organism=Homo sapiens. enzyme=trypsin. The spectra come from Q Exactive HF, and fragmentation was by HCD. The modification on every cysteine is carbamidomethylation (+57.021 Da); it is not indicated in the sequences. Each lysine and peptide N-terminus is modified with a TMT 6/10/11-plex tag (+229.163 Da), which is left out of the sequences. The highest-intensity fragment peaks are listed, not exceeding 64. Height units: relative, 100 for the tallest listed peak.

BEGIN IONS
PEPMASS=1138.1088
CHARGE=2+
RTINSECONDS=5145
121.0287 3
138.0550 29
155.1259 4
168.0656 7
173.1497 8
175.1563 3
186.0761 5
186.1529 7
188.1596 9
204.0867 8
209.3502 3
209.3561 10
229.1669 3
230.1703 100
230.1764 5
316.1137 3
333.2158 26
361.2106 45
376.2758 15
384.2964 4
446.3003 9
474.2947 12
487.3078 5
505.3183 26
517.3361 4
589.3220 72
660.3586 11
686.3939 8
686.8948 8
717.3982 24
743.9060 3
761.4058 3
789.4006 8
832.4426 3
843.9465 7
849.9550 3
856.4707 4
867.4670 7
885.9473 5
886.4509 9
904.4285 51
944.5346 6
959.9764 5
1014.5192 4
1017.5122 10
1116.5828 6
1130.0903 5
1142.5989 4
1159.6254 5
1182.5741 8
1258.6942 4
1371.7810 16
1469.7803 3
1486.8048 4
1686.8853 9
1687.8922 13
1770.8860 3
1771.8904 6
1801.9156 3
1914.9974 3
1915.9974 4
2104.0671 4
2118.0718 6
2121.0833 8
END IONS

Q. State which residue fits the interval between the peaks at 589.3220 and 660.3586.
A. For a gap of 71.0366, the match is alanine (A), with residue mass 71.0371.

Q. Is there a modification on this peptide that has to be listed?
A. No modification to report.

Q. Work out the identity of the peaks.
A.
230.17 tag ion
316.11 internal DAE
333.22 a_1
361.21 b_1
376.28 y_1
446.30 a_2
474.29 b_2
487.31 y_2-H2O
505.32 y_2
589.32 b_3
660.36 b_4
686.39 y_10^2+
686.89 y_10^2+ M+1
717.40 y_4
743.91 y_11^2+
761.41 a_5
789.40 b_5
843.95 y_13^2+
856.47 y_5-NH3
885.95 b_14^2+
886.45 b_14^2+ M+1
904.43 b_6
944.53 y_6
1017.51 b_7
1116.58 b_8
1142.60 y_8-NH3
1159.63 y_8
1258.69 y_9
1371.78 y_10
1469.78 y_11-NH3
1486.80 y_11
1686.89 y_13
1687.89 y_13 M+1
1770.89 b_14
1771.89 b_14 M+1
1801.92 y_14
1915.00 y_15
1916.00 y_15 M+1

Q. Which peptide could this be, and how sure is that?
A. MLDAEDIVNTARPDEK
Estimated probability: 99%

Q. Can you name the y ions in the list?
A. y1, y2, y4, y6, y8, y9, y10, y11, y13, y14 and y15.

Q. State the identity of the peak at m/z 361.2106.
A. Identity of m/z 361.2106: b_1 - the first residue (M), charge 1+.